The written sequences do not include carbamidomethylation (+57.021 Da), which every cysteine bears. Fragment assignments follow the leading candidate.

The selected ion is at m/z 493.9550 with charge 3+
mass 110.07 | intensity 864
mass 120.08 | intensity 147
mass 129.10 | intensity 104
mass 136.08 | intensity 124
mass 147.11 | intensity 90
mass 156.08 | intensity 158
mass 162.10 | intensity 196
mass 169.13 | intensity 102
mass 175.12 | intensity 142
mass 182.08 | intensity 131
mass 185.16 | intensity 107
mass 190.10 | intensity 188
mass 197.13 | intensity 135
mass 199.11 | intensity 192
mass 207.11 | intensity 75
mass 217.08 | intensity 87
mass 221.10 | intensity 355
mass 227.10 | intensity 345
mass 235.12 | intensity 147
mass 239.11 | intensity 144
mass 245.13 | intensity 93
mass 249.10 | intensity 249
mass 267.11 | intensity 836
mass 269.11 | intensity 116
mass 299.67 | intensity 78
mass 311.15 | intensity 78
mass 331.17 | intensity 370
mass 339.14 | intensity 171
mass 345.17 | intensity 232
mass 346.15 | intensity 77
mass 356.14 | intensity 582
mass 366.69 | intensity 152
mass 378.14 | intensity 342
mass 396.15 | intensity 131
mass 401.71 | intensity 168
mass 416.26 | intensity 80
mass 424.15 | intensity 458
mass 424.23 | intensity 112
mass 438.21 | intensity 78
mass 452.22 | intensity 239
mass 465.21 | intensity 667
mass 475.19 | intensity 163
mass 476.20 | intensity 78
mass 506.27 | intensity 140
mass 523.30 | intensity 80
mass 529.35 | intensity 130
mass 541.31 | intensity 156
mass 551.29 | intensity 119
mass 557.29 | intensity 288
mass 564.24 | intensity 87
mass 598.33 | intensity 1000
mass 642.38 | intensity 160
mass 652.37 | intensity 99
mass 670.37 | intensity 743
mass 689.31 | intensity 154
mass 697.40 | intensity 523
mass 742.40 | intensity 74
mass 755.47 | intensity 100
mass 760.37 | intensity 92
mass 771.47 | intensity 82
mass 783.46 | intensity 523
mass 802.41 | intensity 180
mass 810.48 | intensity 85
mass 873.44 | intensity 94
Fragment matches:
mz,ion
598.33,y6
110.07,imm(H)
670.37,b6
697.40,y7
783.46,b7
557.29,b5
339.14,GGSH internal
642.38,a6
541.31,y5
129.10,y1-H2O
755.47,a7
652.37,b6-H2O
147.11,y1
810.48,y8
523.30,y5-H2O
299.67,y6^2
Interpretation: KGLEELLVGGSHLK (0.90)
PTMs: none | Elemental formula: C66H114N18O20 | Monoisotopic mass: 1478.8457 Da | Mass error: -1.7 ppm | Intensity explained: 35% | Protein: Collagen alpha-1(VI) chain (COL6A1, E1BI98) | Residues: 135-148 | Organism: Bos taurus | Observed mass: 1478.843 Da

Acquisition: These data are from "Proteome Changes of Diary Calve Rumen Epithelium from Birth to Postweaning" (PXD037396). Source species: Bos taurus. The sample: strain: Holstein; material: rumen epithelium. The peptides come from proteins digested with trypsin. Instrument used: Q Exactive HF. Fragmentation used: HCD.